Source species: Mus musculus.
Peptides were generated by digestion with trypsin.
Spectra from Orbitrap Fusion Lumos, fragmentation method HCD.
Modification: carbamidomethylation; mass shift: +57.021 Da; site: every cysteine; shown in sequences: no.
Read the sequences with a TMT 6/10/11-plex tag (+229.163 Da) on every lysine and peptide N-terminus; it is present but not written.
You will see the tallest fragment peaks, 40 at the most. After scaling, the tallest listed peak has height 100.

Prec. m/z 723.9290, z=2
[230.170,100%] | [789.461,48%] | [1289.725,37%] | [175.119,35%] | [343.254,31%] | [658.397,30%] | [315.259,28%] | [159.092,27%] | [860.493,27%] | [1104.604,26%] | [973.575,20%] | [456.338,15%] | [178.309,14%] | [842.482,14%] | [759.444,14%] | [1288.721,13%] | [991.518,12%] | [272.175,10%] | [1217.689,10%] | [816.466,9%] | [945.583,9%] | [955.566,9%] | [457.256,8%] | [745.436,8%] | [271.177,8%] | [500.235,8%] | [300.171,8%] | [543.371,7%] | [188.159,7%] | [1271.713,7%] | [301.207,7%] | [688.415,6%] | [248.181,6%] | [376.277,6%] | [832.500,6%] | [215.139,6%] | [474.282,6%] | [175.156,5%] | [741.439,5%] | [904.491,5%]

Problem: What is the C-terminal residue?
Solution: Arginine, R.

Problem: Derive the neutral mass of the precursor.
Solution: With 1.00728 as the proton mass, (m/z − 1.00728) × 2 = 1445.843 Da.

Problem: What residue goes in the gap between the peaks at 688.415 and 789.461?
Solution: The spacing comes out at 101.046. That corresponds to threonine (T), residue mass 101.048.

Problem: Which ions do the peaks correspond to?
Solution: 175.119 y1; 474.282 y3; 688.415 y5; 789.461 y6; 904.491 y7; 991.518 y8; 1104.604 y9; 343.254 b1; 456.338 b2; 543.371 b3; 658.397 b4; 759.444 b5; 860.493 b6; 973.575 b7; 271.177 y2-NH3; 457.256 y3-NH3; 741.439 b5-H2O; 842.482 b6-H2O; 955.566 b7-H2O; 315.259 a1; 832.500 a6; 945.583 a7; 215.139 internal TL; 272.175 internal LW-CO; 300.171 internal LW; 159.092 W immonium; 230.170 intact tag

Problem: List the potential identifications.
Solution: ILSDTTLWLR
ID confidence: firm
Alternative assignments: none

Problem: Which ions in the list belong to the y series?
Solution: y1, y3, y5, y6, y7, y8 and y9.

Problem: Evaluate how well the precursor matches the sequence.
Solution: The error is -0.7 ppm relative to the theoretical m/z of 723.9295.

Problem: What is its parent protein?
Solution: Pyridoxal-dependent decarboxylase domain-containing protein 1 (Pdxdc1, Q99K01), residues 117 to 126.

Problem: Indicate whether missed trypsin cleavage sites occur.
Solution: None were missed.